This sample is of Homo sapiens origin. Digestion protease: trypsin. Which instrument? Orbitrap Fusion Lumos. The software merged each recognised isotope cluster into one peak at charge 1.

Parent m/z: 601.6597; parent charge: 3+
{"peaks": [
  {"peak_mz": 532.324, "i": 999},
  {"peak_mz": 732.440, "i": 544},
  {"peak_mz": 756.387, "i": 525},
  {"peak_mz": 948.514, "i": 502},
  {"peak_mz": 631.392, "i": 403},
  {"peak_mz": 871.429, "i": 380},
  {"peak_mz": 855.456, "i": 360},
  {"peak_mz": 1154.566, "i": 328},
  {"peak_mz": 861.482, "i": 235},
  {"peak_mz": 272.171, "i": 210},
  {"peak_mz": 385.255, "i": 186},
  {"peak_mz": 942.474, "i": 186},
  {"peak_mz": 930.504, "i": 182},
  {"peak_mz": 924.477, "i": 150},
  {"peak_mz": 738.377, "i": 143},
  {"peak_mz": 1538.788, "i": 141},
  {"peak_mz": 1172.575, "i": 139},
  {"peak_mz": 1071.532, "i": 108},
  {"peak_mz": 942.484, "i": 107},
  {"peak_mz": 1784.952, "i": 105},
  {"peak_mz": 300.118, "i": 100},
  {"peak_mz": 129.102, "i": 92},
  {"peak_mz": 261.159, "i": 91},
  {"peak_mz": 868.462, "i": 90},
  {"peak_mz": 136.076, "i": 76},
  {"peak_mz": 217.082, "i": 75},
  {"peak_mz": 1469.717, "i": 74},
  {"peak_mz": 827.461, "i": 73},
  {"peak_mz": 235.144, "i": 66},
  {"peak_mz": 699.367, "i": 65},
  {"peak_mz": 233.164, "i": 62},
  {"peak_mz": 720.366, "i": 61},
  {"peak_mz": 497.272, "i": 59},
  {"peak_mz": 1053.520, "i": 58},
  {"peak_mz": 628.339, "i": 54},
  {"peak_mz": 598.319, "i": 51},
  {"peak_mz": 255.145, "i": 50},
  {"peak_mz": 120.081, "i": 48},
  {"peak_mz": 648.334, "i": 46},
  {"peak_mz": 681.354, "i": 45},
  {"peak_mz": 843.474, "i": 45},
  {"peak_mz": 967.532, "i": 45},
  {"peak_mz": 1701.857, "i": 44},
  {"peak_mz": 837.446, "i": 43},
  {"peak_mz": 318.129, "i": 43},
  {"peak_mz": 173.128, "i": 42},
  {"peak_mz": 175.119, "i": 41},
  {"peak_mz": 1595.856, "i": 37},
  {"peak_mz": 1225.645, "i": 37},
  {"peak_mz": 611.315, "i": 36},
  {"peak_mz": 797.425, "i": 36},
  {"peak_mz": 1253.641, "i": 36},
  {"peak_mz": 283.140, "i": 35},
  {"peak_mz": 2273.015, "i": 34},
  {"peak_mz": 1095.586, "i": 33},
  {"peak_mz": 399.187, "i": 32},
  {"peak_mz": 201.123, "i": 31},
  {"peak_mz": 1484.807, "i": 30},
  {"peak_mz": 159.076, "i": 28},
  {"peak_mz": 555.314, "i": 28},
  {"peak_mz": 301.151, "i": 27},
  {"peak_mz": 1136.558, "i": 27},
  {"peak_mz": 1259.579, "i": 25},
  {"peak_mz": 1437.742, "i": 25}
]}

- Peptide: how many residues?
  Residues: 17.

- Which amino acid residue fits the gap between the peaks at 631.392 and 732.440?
  Subtraction gives 101.048, which matches the residue mass of threonine (T) (101.048).

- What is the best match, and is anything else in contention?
  N[+0.9840]GKPVTTGVSETVFLPR 99%

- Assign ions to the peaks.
  - y1, 175.119
- y2, 272.171
- y3, 385.255
- y4, 532.324
- y5, 631.392
- y6, 732.440
- y7, 861.482
- y8, 948.514
- b3, 301.151
- b5, 497.272
- b6, 598.319
- b7, 699.367
- b8, 756.387
- b9, 855.456
- b10, 942.484
- b11, 1071.532
- b12, 1172.575
- y2-NH3, 255.145
- y7-H2O, 843.474
- y8-H2O, 930.504
- y14-H2O, 1484.807
- b3-H2O, 283.140
- b7-H2O, 681.354
- b8-H2O, 738.377
- b9-H2O, 837.446
- b10-H2O, 924.477
- b11-H2O, 1053.520
- b12-H2O, 1154.566
- b13-H2O, 1253.641
- a9, 827.461
- internal TG, 159.076
- internal VT-CO, 173.128
- internal VT, 201.123
- internal SE, 217.082
- internal FL-CO, 233.164
- internal FL, 261.159
- internal SET-H2O, 300.118
- internal SET, 318.129
- internal PVTTGV, 555.314
- F immonium, 120.081